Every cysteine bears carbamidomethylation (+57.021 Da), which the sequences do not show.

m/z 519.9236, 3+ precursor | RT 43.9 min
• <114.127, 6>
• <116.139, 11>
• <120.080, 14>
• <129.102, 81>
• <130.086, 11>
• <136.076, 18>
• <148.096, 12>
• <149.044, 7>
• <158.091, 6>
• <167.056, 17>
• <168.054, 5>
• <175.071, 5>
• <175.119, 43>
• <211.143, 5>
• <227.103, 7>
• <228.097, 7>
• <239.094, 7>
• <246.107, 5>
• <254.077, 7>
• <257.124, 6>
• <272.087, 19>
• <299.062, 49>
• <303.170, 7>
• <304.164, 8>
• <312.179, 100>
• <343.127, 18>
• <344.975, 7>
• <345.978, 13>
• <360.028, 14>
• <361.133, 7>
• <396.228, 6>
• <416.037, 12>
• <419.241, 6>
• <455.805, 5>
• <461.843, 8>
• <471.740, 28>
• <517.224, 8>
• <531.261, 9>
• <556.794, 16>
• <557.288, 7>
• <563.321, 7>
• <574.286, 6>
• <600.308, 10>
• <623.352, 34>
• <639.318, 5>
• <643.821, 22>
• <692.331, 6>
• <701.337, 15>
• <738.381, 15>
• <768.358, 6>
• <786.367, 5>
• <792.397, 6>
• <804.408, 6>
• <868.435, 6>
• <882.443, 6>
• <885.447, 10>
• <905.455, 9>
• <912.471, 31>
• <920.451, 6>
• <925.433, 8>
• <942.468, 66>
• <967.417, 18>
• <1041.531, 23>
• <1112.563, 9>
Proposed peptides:
1. [Dimethyl]-QDSSAVGFDYK[Dimethyl]ER (prob. 90%)
Precursor error: +1.2 ppm
Intensity explained: 60%
Cleavages seen: 11 of 12
From protein: Src substrate cortactin (Cttn, Q60598)
Protein's organism: Mus musculus
Order not shown by the fragments: Y10-K11
Identified fragments: y4²⁺ 312.179, a1 129.102, y7 942.468, y1 175.119, y4 623.352, y7²⁺ 471.740, y8 1041.531, y11²⁺ 643.821, immonium Y 136.076, y9²⁺ 556.794, y5 738.381, y12²⁺ 701.337, immonium F 120.080, y10²⁺ 600.308, y6 885.447, y9 1112.563, y2 304.164, b5 517.224, y7-NH3 925.433, y4-H2O²⁺ 303.170, int(SSA-H2O) 228.097, int(DSSA) 361.133, y1-NH3 158.091, b12²⁺ 692.331, y6-NH3 868.435, int(SS) 175.071, int(SSA) 246.107

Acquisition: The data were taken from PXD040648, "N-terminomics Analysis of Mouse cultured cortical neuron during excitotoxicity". The sample was prepared from Mus musculus. The sample: strain: C57BL/6; material: primary cortical neurons (embryonic, 7 days in vitro); medium: neurobasal medium with B27; extract: N-terminal peptide enrichment (TAILS); fraction: fraction 1. Proteolytic enzyme: trypsin. The instrument in this experiment was LTQ Orbitrap; ions were fragmented by HCD.